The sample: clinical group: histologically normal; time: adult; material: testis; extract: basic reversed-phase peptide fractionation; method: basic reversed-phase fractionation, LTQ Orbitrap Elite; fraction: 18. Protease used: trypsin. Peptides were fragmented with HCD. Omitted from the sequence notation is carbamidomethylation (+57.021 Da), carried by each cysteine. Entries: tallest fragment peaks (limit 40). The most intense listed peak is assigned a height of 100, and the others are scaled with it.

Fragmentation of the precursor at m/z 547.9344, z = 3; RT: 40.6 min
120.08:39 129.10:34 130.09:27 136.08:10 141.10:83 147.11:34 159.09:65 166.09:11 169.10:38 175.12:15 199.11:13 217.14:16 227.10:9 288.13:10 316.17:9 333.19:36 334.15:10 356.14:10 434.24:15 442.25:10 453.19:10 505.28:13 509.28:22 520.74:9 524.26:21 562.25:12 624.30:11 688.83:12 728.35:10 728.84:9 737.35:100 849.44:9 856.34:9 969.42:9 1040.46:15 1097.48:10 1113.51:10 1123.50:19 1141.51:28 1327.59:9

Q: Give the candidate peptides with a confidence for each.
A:
  APPEDDNREIATWK	99%

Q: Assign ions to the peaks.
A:
| m/z | ion |
|---|---|
| 147.11 | y1 |
| 333.19 | y2 |
| 434.24 | y3 |
| 505.28 | y4 |
| 509.28 | y8^2+ |
| 624.30 | y10^2+ |
| 688.83 | y11^2+ |
| 737.35 | y12^2+ |
| 524.26 | y13^3+ |
| 169.10 | b2 |
| 129.10 | y1-18 |
| 130.09 | y1-17 |
| 316.17 | y2-17 |
| 728.35 | y12-18^2+ |
| 728.84 | y12-17^2+ |
| 141.10 | a2 |
| 199.11 | internal PE-28 |
| 227.10 | internal PE |
| 288.13 | internal TW |
| 159.09 | imm W |